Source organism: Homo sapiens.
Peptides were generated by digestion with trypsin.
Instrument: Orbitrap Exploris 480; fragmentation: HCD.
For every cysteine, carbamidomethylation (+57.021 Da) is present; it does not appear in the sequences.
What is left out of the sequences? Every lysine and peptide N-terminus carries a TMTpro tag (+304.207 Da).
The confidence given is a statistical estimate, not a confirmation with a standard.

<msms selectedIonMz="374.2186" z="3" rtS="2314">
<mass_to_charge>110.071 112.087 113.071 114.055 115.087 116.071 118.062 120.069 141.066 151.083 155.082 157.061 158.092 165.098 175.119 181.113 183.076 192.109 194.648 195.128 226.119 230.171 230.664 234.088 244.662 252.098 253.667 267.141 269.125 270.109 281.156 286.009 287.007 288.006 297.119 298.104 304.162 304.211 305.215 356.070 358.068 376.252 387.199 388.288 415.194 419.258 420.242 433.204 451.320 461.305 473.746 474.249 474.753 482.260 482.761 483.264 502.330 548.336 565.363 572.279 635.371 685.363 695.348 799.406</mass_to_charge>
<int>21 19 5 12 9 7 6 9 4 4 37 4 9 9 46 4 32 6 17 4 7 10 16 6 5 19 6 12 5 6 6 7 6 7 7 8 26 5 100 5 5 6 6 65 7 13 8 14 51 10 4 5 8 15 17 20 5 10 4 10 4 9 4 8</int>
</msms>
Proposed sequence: GGLREER
Chance of being right: 80%
Also possible: GGIREER (prob. 15%)
Peak annotations, assuming the first: 112.087 immonium R-NH3, 158.092 y1-NH3+, 175.119 y1+, 304.162 y2+, 305.215 intact tag, 415.194 y3-H2O+, 419.258 b2+, 433.204 y3+, 572.279 y4-NH3+, 685.363 y5-NH3+